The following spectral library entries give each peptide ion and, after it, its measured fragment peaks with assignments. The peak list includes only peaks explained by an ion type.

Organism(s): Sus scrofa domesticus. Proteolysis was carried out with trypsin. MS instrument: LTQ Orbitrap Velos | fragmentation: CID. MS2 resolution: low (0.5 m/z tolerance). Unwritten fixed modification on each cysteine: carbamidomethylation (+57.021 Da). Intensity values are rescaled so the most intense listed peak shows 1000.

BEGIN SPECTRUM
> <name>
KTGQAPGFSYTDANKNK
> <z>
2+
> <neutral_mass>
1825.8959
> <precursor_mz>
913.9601
Peak m/z, Abundance, assignment
261.2, 69, y2
371.3, 72, y3-H2O
389.3, 81, y3
398.3, 64, b4-NH3
468.3, 171, b5-H2O or y8-H2O++
469.4, 250, b5-NH3
486.4, 332, b5
487.4, 108, b5 isotope
557.4, 119, y5-NH3
574.3, 450, y5
575.4, 97, y5 isotope
622.4, 78, b7-H2O
671.6, 241, y12++
672.4, 79, y6-NH3
787.5, 222, b8
788.6, 95, b8 isotope
790.5, 122, y7
799.4, 103, y15++
841.1, 498, b16++ or y16-H2O++
850.2, 474, y16++
874.4, 96, b9
953.6, 144, y8
954.6, 81, y8 isotope
1020.6, 68, b10-NH3
1040.6, 211, y9
1121.6, 70, b11-NH3
1138.6, 125, b11
1139.8, 76, b11 isotope
1236.6, 119, b12-NH3
1244.8, 115, y11
1253.7, 511, b12
1254.7, 397, b12 isotope
1306.8, 132, b13-H2O
1324.7, 428, b13
1341.7, 1000, y12
1342.7, 921, y12 isotope
1412.8, 229, y13
1413.7, 148, y13 isotope
1567.0, 139, b15
1568.0, 150, b15 isotope
END SPECTRUM
Posterior probability: 90%

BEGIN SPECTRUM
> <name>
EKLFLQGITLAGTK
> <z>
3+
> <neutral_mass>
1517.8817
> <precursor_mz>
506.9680
Peak m/z, Abundance, assignment
147.1, 45, y1
240.2, 90, b2-H2O
305.3, 128, y3
352.4, 79, y7++
353.3, 88, b3-H2O
371.4, 122, b3
376.3, 349, y4
444.9, 168, y9++
471.3, 129, y5-H2O
590.4, 1000, y6
591.3, 487, y6 isotope
613.5, 231, b5-H2O
703.6, 96, y7
760.5, 434, y8
END SPECTRUM
Posterior probability: 99%

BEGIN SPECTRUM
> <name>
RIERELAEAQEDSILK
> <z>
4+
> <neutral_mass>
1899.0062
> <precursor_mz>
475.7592
Peak m/z, Abundance, assignment
147.1, 34, y1
260.3, 57, y2
399.5, 138, b6++ or b3
435.0, 105, b7++
442.7, 108, b11+++
490.4, 159, b8-H2O++
499.4, 612, b8++
535.0, 1000, b9++
543.5, 504, y10-H2O++
575.4, 308, y5
576.4, 44, y5 isotope
598.7, 272, b10++
704.4, 379, y6
705.5, 140, y6 isotope
797.5, 32, b6
832.5, 22, y7
END SPECTRUM
Posterior probability: 99%

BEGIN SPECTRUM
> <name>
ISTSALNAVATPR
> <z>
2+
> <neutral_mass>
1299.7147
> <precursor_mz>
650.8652
Peak m/z, Abundance, assignment
254.2, 135, y2-H2O
272.2, 800, y2
373.4, 1000, y3
389.4, 281, b4
444.3, 732, y4
543.3, 829, y5
555.3, 208, b6-H2O
573.4, 190, b6
614.4, 351, y6
728.6, 335, y7
758.4, 270, b8
841.6, 531, y8
857.5, 298, b9
858.6, 169, b9 isotope
912.5, 272, y9
928.7, 420, b10
1100.8, 277, y11
END SPECTRUM
Posterior probability: 99%

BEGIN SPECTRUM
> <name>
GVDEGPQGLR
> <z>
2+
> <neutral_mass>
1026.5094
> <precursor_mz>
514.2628
Peak m/z, Abundance, assignment
175.1, 177, y1
254.1, 56, b3-H2O
272.2, 245, b3
345.3, 344, y3
373.4, 59, a4
383.2, 144, b4-H2O
401.3, 221, b4
436.4, 343, y8++
440.4, 60, b5-H2O
458.3, 250, b5
570.5, 625, y5
571.5, 124, y5 isotope
627.5, 1000, y6
628.4, 181, y6 isotope
683.4, 49, b7
740.6, 54, b8
756.6, 123, y7
853.5, 87, b9
871.5, 375, y8
872.6, 84, y8 isotope
END SPECTRUM
Posterior probability: 99%